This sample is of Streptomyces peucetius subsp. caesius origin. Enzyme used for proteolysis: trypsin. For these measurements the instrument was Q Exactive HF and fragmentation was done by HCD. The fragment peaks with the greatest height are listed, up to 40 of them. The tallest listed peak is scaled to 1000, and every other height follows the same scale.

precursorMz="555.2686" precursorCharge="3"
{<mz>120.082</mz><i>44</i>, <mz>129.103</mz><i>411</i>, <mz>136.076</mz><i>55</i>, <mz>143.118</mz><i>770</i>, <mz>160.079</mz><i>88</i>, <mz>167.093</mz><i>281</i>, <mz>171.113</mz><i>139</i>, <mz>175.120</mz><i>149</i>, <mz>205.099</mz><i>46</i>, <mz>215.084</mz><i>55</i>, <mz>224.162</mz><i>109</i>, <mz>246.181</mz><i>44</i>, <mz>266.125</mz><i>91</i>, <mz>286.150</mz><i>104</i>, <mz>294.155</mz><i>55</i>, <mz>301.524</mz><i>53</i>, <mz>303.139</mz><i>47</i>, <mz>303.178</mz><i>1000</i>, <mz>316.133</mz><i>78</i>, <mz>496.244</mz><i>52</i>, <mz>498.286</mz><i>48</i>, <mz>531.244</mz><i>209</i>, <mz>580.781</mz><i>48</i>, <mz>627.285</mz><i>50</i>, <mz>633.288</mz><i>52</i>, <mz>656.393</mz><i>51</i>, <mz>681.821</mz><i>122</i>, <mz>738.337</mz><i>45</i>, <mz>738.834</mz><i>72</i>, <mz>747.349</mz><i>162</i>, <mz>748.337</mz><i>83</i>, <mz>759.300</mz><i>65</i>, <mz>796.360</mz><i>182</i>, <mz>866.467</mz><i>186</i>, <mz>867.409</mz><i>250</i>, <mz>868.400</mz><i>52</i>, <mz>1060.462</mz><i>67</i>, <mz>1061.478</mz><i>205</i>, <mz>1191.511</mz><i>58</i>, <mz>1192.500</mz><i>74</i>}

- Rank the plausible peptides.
  #1 GLMTTVH(+57.02)AYTNDQR 0.90

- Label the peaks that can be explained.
  303.178 = y(2); 143.118 = a(2); 867.409 = y(7); 531.244 = y(8)(2+); 1061.478 = y(8); 796.360 = y(6); 747.349 = y(12)(2+); 175.120 = y(1); 171.113 = b(2); 681.821 = y(11)(2+); 286.150 = y(2)-NH3; 266.125 = H(+57.02)A internal; 738.834 = y(12)-NH3(2+); 136.076 = Y immonium; 294.155 = VH(+57.02) internal; 633.288 = y(5); 580.781 = y(9)(2+); 738.337 = y(12)-H2O(2+)

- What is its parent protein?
  Type I glyceraldehyde-3-phosphate dehydrogenase (gap, A0ABY6I3E6), residues 174 to 187.

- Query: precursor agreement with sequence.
  +3.3 ppm, based on a calculated m/z of 555.2667.